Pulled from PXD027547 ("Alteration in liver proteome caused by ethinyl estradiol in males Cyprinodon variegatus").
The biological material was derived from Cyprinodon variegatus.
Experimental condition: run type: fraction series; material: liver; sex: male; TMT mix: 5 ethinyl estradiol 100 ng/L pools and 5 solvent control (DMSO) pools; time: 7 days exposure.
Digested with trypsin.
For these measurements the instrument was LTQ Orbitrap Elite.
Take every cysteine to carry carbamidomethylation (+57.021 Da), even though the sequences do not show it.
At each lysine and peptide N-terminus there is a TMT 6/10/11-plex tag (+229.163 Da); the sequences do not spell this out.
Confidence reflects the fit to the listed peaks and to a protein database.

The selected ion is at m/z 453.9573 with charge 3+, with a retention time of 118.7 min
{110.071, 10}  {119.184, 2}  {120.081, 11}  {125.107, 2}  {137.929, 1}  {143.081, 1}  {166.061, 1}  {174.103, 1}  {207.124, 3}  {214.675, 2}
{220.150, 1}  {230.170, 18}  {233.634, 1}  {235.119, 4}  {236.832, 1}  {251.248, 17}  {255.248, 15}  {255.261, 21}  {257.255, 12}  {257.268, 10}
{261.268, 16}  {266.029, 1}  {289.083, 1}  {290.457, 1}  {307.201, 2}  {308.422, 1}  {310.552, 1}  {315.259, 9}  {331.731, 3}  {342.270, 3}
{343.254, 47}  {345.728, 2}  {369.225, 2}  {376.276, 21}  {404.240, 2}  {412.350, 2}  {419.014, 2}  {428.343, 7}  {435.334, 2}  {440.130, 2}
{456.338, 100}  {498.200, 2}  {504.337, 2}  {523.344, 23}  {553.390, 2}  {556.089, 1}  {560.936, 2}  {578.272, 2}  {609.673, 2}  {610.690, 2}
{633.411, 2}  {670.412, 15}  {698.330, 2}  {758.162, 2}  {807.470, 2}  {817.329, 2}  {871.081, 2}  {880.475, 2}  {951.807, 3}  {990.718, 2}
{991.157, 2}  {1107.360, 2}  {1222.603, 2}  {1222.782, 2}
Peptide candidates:
1. IIPHFFK (0.99)
Chemical formula: C63[13C]8H108N12[15N]2O12
Calculated mass: 1358.8480 Da
Error: +1.5 ppm
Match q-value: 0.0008
Species: Cyprinodon variegatus
Order not fixed by the main ion series: none
Fragment annotation: {"b2": 456.338, "b1": 343.254, "y2": 523.344, "y1": 376.276, "intact tag": 230.170, "y3": 670.412, "Imm-F": 120.081, "Imm-H": 110.071, "a1": 315.259, "a2": 428.343, "internal PH": 235.119, "internal PH-CO": 207.124, "b4++": 345.728, "y4": 807.470, "y4++": 404.240, "b3": 553.390}